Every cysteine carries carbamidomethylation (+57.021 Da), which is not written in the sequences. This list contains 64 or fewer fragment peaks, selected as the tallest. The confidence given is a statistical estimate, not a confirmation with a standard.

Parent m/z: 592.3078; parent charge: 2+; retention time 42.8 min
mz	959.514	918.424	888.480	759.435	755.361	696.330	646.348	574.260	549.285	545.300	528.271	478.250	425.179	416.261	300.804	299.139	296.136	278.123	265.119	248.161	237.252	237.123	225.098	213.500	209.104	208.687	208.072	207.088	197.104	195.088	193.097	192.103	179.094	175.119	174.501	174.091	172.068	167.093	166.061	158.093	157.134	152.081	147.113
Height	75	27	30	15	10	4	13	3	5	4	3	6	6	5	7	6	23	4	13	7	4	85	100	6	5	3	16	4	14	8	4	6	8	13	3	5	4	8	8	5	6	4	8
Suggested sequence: SHAELTEQIR
Chance of being right: 0.99
Other possibilities: none found
Mods: none | Molecular formula: C49H82N16O18 | Precursor error: +1.5 ppm | Cleavages seen: 7 of 9 | Protein: MIA SH3 domain ER export factor 3 (Mia3, A0ABK0LMS4) | Protein positions: 1439-1448 | Measured neutral mass: 1182.601 Da | Residues whose order the peaks leave open: S1-H2, Q8-I9
Assignments: 158.093 = y1-NH3; 175.119 = y1; 197.104 = a2; 207.088 = b2-H2O; 209.104 = internal HA; 225.098 = b2; 278.123 = b3-H2O; 296.136 = b3; 416.261 = y3; 425.179 = b4; 528.271 = y4-NH3; 545.300 = y4; 646.348 = y5; 759.435 = y6; 888.480 = y7; 959.514 = y8

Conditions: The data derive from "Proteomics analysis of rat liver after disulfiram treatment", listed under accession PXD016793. Sample species: Rattus norvegicus. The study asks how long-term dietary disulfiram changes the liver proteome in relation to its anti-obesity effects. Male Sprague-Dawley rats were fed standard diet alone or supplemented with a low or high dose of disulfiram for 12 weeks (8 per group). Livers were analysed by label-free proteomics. Sample conditions: strain: Sprague-Dawley; material: liver; treatment: none (standard diet alone); dose: 0 mg/kg body weight; medium: standard diet; time: 12 weeks. The sample was digested using trypsin. MS/MS on Q Exactive, fragmentation by HCD.